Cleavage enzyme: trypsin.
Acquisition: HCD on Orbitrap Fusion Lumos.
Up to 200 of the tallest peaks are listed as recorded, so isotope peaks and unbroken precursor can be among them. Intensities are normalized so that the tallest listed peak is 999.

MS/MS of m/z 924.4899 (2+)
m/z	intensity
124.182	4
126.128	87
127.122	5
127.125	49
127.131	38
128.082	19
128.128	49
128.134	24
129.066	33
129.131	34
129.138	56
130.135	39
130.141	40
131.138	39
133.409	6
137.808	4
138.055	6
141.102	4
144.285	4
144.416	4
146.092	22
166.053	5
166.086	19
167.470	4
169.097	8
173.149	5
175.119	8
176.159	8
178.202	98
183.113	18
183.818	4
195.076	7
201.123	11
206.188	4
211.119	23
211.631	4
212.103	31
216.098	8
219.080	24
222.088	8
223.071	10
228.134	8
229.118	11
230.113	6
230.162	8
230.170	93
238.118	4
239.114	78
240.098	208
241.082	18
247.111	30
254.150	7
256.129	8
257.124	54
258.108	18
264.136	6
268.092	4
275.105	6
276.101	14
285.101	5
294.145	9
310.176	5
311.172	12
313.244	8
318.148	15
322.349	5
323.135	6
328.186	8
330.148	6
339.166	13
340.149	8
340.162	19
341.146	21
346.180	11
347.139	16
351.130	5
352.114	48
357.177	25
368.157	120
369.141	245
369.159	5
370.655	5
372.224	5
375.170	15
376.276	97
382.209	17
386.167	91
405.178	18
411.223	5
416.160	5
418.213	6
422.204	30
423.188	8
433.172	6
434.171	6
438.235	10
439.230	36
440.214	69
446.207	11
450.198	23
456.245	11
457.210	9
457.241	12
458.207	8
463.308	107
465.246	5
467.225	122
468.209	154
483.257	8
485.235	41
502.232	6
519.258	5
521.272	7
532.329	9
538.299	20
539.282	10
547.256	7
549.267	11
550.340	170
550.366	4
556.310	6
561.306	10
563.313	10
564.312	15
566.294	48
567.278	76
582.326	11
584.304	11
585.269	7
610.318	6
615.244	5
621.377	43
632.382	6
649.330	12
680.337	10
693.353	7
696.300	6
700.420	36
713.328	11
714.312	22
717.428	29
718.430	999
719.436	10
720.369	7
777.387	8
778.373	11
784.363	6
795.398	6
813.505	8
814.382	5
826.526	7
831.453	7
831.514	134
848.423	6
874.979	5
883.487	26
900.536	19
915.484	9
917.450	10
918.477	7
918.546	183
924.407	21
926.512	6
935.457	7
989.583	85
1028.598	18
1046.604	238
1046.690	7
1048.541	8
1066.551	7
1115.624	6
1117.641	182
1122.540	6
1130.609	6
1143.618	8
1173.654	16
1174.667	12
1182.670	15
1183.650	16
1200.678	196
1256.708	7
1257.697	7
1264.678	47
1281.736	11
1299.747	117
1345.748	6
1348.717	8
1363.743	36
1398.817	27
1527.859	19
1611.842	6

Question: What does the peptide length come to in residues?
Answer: Peptide length = 16 residues.

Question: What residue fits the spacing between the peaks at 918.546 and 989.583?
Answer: Observed difference: 71.037. Matching residue: alanine (A). Residue mass: 71.037.

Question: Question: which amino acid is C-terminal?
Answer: K, lysine.

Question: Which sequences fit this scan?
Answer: QQEVVM(ox)AGASLPASSK(tmt)
Confidence in the match: very strong

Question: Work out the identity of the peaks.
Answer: 376.276 -> y1 | 463.308 -> y2 | 550.340 -> y3 | 621.377 -> y4 | 718.430 -> y5 | 831.514 -> y6 | 918.546 -> y7 | 989.583 -> y8 | 1046.604 -> y9 | 1117.641 -> y10 | 1264.678 -> y11 | 1363.743 -> y12 | 257.124 -> b2 | 386.167 -> b3 | 485.235 -> b4 | 584.304 -> b5 | 532.329 -> y3-H2O | 700.420 -> y5-H2O | 813.505 -> y6-H2O | 900.536 -> y7-H2O | 1028.598 -> y9-H2O | 1200.678 -> y11-CH4SO | 1299.747 -> y12-CH4SO | 1398.817 -> y13-CH4SO | 1527.859 -> y14-CH4SO | 239.114 -> b2-H2O | 240.098 -> b2-NH3 | 368.157 -> b3-H2O | 369.141 -> b3-NH3 | 467.225 -> b4-H2O | 468.209 -> b4-NH3 | 566.294 -> b5-H2O | 567.278 -> b5-NH3 | 713.328 -> b6-H2O | 714.312 -> b6-NH3 | 784.363 -> b7-H2O | 795.398 -> b8-CH4SO | 1066.551 -> b11-CH4SO | 457.241 -> a4 | 556.310 -> a5 | 915.484 -> parent-H2O^2 | 129.066 -> internal AG | 141.102 -> internal PA-CO | 169.097 -> internal PA | 183.113 -> internal SL-H2O | 201.123 -> internal SL | 216.098 -> internal GAS | 219.080 -> internal M(ox)A | 229.118 -> internal EV | 230.113 -> internal QE-CO | 238.118 -> internal PAS-H2O | 247.111 -> internal VM(ox) | 256.129 -> internal PAS | 258.108 -> internal QE | 276.101 -> internal M(ox)AG | 310.176 -> internal EVV-H2O | 318.148 -> internal VM(ox)A | 328.186 -> internal EVV | 339.166 -> internal QEV-H2O | 346.180 -> internal VVM(ox) | 347.139 -> internal M(ox)AGA | 357.177 -> internal QEV | 375.170 -> internal VM(ox)AG | 456.245 -> internal QEVV | 230.170 -> cleaved tag | 126.128 -> reporter ion | 127.122 -> reporter ion | 127.125 -> reporter ion | 127.131 -> reporter ion | 128.128 -> reporter ion | 128.134 -> reporter ion | 129.131 -> reporter ion | 129.138 -> reporter ion | 130.135 -> reporter ion | 130.141 -> reporter ion | 131.138 -> reporter ion | 369.159 -> b3-H2O isotope | 719.436 -> y5 isotope

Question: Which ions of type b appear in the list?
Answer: b2, b3, b4 and b5.

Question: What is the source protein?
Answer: Golgi resident protein GCP60 (Acbd3, Q8BMP6), residues 304 to 319.

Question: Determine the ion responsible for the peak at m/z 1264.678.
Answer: m/z 1264.678 is labelled y11, which refers to the last 11 residues (MAGASLPASSK), charge 1+.